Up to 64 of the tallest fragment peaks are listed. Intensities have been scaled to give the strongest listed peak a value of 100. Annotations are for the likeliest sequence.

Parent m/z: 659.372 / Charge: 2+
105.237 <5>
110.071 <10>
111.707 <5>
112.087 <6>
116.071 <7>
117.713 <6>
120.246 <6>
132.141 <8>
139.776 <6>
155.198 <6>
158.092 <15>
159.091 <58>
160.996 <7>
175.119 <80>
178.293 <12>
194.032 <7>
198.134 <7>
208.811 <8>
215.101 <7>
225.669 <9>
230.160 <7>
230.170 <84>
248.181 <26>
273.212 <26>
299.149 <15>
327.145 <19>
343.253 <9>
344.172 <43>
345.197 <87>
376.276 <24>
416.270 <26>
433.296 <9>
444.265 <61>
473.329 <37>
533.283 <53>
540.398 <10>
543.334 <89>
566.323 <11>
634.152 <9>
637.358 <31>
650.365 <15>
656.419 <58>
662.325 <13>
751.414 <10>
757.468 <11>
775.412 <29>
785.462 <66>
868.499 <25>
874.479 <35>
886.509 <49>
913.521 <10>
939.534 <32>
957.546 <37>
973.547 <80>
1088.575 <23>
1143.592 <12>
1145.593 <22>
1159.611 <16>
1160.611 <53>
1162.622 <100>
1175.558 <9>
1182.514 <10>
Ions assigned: 175.119 -> y1 +R, 533.283 -> y4 +TAW, 662.325 -> y5 +E, 775.412 -> y6 +L, 874.479 -> y7 +V, 973.547 -> y8 +V, 345.197 -> b1 +[+229.1629]-D, 444.265 -> b2 +V, 543.334 -> b3 +V, 656.419 -> b4 +L, 785.462 -> b5 +E, 886.509 -> b6 +T, 957.546 -> b7 +A, 158.092 -> y1-NH3, 344.172 -> y2-NH3, 868.499 -> b6-H2O, 939.534 -> b7-H2O, 416.270 -> a2, 757.468 -> a5, 650.365 -> parent-H2O++, 112.087 -> immonium R-NH3, 159.091 -> immonium W, 230.170 -> tag ion
Possible identities:
1) [+229.1629]-DVVLETAWR (high, 99%)
Modifications: a TMT 6/10/11-plex tag on the N-terminus | Molecular formula: C57[13C]4H97N14[15N]O17 | Monoisotopic mass: 1316.7291 Da | Matched intensity: 63% | Cleavages seen: 8 of 8 | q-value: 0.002 | Protein: Clathrin heavy chain (CLTC, A0A8C0MFZ6) | Location: 1580-1588 | Cleavage: one end was not made by the enzyme

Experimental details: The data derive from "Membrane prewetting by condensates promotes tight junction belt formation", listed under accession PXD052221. The sample derives from Canis lupus familiaris. Recorded for this sample: strain: MDCK-II. The proteins had been digested by trypsin. Mass spectrometer: Orbitrap Fusion Lumos.